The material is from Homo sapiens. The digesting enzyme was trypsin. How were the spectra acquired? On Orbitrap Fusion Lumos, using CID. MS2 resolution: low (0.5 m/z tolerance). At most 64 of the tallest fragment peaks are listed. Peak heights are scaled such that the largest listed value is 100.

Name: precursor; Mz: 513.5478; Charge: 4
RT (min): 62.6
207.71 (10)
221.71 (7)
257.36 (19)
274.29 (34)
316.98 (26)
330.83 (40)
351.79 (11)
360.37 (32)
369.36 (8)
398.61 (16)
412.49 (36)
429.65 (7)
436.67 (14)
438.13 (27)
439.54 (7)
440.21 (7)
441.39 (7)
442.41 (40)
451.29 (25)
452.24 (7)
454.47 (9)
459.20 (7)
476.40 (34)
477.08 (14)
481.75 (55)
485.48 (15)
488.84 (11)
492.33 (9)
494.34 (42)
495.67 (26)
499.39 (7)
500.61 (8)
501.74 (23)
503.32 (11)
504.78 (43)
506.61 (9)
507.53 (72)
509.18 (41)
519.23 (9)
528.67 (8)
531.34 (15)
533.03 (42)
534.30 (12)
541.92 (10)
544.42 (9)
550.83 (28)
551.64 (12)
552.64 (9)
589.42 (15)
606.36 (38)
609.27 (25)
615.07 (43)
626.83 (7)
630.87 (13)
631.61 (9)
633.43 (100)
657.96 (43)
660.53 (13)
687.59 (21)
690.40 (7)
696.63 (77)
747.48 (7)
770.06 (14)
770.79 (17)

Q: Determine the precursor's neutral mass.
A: A neutral mass of 2050.162 Da follows from (m/z − 1.00728) × 4.

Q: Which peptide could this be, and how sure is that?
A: {"(+304.21)-HAFYQLIHQGTK(+304.21)": 0.99}

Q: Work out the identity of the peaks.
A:
m/z 221.71: b_1(2+)
m/z 257.36: b_2(2+)
m/z 330.83: b_3(2+)
m/z 369.36: y_4(2+)
m/z 412.49: b_4(2+)
m/z 442.41: b_1
m/z 451.29: y_1
m/z 452.24: y_1 M+1
m/z 476.40: b_5(2+)
m/z 481.75: b_9(3+)
m/z 494.34: y_6(2+)
m/z 509.18: prec-18(4+)
m/z 533.03: b_6(2+)
m/z 534.30: y_2-18 or b_11(3+)
m/z 550.83: y_7(2+)
m/z 589.42: b_7(2+)
m/z 609.27: y_3
m/z 615.07: y_8(2+)
m/z 657.96: b_8(2+)
m/z 660.53: b_3
m/z 696.63: y_9(2+)
m/z 770.06: y_10(2+)

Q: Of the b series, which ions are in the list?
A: b1, b2, b3, b4, b5, b6, b7, b8 and b9.

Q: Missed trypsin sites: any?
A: No missed cleavages.

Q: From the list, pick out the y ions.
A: y1, y3, y4, y6, y7, y8, y9 and y10.